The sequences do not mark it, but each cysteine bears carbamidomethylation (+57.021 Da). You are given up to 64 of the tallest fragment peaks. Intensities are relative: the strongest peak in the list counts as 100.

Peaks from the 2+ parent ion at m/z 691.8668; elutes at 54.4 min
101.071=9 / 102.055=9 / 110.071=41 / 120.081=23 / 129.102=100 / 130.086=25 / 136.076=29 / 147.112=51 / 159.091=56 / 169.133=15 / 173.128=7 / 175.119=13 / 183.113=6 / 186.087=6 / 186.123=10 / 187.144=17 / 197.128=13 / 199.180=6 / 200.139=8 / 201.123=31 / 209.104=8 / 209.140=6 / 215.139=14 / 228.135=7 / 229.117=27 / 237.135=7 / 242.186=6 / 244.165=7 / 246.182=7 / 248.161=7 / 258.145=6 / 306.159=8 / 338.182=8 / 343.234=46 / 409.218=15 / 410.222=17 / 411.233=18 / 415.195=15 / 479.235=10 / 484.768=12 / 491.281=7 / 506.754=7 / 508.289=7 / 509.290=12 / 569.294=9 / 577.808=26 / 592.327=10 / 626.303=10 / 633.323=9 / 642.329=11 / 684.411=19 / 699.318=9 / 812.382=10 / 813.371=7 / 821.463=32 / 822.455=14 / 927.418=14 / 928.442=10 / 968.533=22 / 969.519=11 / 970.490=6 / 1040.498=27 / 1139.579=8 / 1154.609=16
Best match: VEWFHNNLPVK, 99%
Modified residues: none
Error: +3.5 ppm
Explained intensity: 69%
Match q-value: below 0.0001
Ion assignments:
147.112  y1
246.182  y2
343.234  y3
684.411  y6
821.463  y7
411.233  y7^2
968.533  y8
484.768  y8^2
1154.609  y9
577.808  y9^2
642.329  y10^2
229.117  b2
415.195  b3
699.318  b5
813.371  b6
927.418  b7
1040.498  b8
129.102  y1-H2O
130.086  y1-NH3
569.294  y9-NH3^2
633.323  y10-H2O^2
201.123  a2
169.133  internal PV-CO
197.128  internal PV
200.139  internal NL-CO
228.135  internal NL
479.235  internal HNNL
102.055  Imm-E
110.071  Imm-H
120.081  Imm-F
159.091  Imm-W

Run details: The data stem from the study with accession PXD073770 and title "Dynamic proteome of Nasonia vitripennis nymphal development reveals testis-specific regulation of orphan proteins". Sample source (organism): Nasonia vitripennis. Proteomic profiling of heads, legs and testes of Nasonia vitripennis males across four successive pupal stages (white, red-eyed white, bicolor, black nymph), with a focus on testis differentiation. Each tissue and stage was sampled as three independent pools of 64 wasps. Protease for the digest: trypsin. MS/MS acquired on Q Exactive HF.